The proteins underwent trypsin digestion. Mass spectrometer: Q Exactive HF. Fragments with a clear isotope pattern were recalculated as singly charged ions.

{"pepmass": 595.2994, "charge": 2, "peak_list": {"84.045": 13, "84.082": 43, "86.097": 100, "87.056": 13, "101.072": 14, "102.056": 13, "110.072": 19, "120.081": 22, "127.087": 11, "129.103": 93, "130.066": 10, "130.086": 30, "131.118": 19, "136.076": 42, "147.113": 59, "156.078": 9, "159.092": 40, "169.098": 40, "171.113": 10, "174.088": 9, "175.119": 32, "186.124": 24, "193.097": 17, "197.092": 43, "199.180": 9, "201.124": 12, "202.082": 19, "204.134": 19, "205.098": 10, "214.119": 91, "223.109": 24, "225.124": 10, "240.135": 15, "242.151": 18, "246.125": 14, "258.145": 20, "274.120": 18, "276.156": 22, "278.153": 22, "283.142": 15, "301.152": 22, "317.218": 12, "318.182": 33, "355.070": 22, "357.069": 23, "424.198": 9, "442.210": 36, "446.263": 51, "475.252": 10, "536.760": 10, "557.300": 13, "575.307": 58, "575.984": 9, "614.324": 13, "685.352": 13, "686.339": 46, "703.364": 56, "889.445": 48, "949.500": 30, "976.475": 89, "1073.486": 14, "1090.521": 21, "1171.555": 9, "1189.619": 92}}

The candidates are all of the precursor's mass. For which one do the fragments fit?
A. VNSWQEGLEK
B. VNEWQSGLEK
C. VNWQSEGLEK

Candidate A.

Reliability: strong
Fragment matches: 84.045: imm. E-H2O, 84.082: imm. K-NH3, 86.097: imm. L/I, 87.056: imm. N, 101.072: imm. Q, 102.056: imm. E, 129.103: y1-H2O, 130.086: y1-NH3, 147.113: y1, 159.092: imm. W, 171.113: int(GL), 174.088: int(NS-CO), 186.124: a2, 197.092: b2-NH3, 202.082: int(NS), 214.119: b2, 246.125: int(SW-CO), 258.145: y2-H2O, 274.120: int(SW), 276.156: y2, 283.142: b3-H2O, 301.152: b3, 446.263: y4, 536.760: y9-H2O++, 557.300: y5-H2O, 575.307: y5, 685.352: y6-H2O, 686.339: y6-NH3, 703.364: y6, 889.445: y7, 976.475: y8, 1073.486: y9-NH3, 1090.521: y9